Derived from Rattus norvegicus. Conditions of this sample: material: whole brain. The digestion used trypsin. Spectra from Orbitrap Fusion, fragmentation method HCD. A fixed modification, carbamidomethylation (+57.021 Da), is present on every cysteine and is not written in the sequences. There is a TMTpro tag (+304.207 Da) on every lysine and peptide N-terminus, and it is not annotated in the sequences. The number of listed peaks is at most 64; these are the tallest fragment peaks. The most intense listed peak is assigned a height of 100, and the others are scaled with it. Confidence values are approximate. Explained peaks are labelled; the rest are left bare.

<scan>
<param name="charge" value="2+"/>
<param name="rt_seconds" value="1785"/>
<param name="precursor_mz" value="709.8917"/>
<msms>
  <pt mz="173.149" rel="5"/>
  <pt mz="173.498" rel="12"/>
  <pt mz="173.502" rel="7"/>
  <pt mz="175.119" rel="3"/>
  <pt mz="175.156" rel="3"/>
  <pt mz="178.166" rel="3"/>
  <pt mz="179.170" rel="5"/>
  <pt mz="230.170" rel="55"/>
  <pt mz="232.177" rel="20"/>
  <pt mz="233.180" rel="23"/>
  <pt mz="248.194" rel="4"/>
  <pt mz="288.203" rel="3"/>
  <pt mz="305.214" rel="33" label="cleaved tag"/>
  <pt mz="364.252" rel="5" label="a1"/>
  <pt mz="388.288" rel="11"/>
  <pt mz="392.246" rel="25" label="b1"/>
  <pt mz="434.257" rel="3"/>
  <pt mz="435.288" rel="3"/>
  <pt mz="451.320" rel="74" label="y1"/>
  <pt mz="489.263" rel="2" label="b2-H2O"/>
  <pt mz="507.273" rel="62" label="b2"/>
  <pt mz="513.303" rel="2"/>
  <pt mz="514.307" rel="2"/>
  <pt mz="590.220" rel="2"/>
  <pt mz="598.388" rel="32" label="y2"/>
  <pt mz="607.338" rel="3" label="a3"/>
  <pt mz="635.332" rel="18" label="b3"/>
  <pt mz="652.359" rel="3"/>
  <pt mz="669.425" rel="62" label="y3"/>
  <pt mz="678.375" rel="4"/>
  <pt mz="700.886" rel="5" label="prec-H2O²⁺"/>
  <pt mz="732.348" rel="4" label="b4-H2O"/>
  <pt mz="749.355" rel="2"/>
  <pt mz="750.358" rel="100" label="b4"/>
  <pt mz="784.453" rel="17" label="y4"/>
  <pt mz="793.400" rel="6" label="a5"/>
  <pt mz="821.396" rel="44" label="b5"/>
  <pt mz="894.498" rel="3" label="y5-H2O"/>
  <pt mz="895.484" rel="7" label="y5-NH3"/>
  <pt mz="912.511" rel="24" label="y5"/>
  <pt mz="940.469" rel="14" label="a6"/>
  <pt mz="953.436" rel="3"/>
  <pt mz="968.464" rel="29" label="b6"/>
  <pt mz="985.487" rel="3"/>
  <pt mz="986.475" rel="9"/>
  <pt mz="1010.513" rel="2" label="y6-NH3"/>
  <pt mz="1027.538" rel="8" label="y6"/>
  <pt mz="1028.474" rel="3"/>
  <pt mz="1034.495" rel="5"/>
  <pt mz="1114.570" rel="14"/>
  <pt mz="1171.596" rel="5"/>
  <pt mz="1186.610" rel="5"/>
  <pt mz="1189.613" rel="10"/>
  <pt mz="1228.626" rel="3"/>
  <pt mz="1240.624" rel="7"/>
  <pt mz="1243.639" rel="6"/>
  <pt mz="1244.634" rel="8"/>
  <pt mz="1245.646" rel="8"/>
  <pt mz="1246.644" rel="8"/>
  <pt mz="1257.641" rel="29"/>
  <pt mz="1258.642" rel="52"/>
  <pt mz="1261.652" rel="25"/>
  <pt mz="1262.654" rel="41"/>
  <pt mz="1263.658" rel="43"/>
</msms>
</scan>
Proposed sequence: SDQDAFK
Conf.: 99%
Not ruled out: none found
Formula: C50[13C]14H101N11[15N]4O20 | Calculated monoisotopic mass: 1417.7698 Da | Precursor error: -0.7 ppm | Share of listed intensity explained: 56% | Bonds covered: 6 of 6 | Observed mass: 1417.769 Da